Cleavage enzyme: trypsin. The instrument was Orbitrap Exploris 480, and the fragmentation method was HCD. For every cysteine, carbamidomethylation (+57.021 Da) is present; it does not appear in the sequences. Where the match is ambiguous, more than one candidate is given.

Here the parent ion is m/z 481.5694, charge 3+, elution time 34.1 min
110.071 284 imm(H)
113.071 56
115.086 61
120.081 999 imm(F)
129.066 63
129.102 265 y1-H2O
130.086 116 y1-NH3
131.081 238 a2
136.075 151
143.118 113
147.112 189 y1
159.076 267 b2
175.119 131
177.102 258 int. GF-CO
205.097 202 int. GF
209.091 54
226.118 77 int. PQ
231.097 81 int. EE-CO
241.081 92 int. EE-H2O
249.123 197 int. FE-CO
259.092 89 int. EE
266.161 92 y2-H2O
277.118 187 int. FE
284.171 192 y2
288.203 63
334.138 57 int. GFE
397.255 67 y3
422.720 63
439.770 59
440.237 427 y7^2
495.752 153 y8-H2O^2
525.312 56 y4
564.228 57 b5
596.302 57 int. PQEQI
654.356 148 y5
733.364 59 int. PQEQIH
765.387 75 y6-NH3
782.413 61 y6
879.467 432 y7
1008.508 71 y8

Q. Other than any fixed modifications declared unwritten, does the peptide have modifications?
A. No, none to report.

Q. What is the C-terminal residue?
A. It is lysine (K).

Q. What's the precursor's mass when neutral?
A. Applying (m/z − 1.00728) × 3 yields 1441.686 Da.

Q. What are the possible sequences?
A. TGFEEPQEQIHK (secure, 99%)

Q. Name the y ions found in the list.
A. y1, y2, y3, y4, y5, y6, y7 and y8.